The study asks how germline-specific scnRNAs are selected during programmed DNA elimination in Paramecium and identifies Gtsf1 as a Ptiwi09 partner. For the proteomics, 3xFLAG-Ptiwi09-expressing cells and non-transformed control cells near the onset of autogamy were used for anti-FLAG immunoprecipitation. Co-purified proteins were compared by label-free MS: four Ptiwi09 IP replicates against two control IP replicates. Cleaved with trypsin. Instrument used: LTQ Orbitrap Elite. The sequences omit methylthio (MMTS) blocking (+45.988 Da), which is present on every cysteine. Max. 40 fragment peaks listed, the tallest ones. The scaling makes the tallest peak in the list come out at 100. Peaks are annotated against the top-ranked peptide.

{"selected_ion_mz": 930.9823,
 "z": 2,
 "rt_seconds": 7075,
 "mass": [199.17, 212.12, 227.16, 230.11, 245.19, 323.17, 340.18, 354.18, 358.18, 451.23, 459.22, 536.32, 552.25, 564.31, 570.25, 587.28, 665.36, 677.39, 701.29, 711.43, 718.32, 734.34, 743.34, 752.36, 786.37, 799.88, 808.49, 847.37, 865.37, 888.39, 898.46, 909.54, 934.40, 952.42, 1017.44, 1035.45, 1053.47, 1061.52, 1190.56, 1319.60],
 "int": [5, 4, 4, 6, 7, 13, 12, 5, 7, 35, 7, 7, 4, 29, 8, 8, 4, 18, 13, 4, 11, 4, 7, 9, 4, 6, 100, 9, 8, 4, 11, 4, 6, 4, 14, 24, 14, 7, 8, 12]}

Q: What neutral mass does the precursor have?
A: 1859.950 Da. Working: subtract the proton mass 1.00728 from the m/z, then multiply by 2.

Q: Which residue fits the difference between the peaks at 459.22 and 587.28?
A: They sit 128.06 apart, and that matches glutamine (Q) (residue mass 128.06).

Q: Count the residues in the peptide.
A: 16 residues.

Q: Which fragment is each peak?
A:
y2	245.19
y7	808.49
y8	909.54
b2	230.11
b4	459.22
b5	587.28
b6	718.32
b8	952.42
b9	1053.47
b5-17	570.25
b6-17	701.29
b7-18	847.37
b8-18	934.40
b9-18	1035.45
int(PPQQ)	451.23
int(PPQQL)	564.31
int(PPQQLI)	677.39

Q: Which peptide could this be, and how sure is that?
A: QTQTQMFSTPPQQLIL (99%)

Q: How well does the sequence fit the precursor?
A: We calculate m/z 930.9798, so the error is +2.6 ppm.

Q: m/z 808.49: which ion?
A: The ion y7 accounts for m/z 808.49: the last 7 residues (PPQQLIL), charge 1+.

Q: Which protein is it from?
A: Uncharacterized protein (POCTA_138.1.T0710179, A0A8S1VPL6, Paramecium octaurelia), residues 377 to 392; it is shared, with other genes numbering 3.

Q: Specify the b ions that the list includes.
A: b2, b4, b5, b6, b8 and b9.